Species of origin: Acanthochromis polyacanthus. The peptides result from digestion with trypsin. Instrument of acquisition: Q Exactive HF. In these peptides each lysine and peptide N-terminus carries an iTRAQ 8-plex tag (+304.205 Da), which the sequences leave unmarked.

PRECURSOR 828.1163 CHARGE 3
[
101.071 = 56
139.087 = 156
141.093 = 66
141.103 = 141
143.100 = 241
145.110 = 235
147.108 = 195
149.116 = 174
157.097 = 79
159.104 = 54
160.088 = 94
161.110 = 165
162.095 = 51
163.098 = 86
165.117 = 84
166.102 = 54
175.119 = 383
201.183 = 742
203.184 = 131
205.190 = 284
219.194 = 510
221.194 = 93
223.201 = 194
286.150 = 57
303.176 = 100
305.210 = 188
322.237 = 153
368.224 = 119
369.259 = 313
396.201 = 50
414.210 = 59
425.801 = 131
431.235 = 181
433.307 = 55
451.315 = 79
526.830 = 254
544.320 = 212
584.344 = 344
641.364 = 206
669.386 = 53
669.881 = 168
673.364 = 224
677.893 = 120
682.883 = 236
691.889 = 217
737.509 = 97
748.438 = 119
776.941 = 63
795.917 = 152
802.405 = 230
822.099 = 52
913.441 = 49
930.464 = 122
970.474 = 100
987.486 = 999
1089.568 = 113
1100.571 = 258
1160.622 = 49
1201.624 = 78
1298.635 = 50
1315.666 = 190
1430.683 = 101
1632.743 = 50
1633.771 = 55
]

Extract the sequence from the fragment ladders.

Neutral mass 2481.327 Da (precursor m/z 828.1163, 3+).

Series: y; read from: C-terminus; start: water plus a proton (19.018):
y1 175.119: +156.101 = R
y2 303.176: +128.057 = Q
y3 431.235: +128.059 = Q
y4 544.320: +113.085 = L/I
y5 673.364: +129.044 = E
y6 802.405: +129.041 = E
y7 930.464: +128.059 = Q
y8 987.486: +57.022 = G
y9 1100.571: +113.085 = L/I
y10 1201.624: +101.053 = T
y11 1315.666: +114.042 = N
y12 1430.683: +115.017 = D
y14 1632.743: +202.060 = tentatively A + M, or C + V, or D + S, order unknown
From the last y ion up to MH+: 849.59 = tentatively K(+304.21) + L/I, after taking off the terminal +304.21, order unknown

Result: (849.59 Da)(202.060 Da)DNTLGQEELQQR, incomplete where a mass is shown. Read L as L or I.

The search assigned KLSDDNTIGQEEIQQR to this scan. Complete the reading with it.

The gap of 849.59 is [iTRAQ8plex]-K[iTRAQ8plex]L, calculated 849.590.
The gap of 202.060 is SD, calculated 202.059.
The whole peptide comes to 2481.328 Da, against 2481.327 measured.

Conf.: near certain, 99%
Fragment ions: y8 (987.486) | y1 (175.119) | b5 2+ (584.344) | b1 2+ (369.259) | y9 (1100.571) | b4 2+ (526.830) | b7-H2O 2+ (682.883) | y6 (802.405) | y5 (673.364) | b7 2+ (691.889) | y4 (544.320) | b6 2+ (641.364) | y11 (1315.666) | tag ion (305.210) | y3 (431.235) | b2 2+ (425.801) | y7 (930.464) | b8 2+ (748.438) | y12 (1430.683) | y2 (303.176) | b1 (737.509) | y10 (1201.624) | b9 2+ (776.941) | y3-NH3 (414.210) | y2-NH3 (286.150) | imm. Q (101.071) | y14 (1632.743) | y11-NH3 (1298.635) | y7-NH3 (913.441)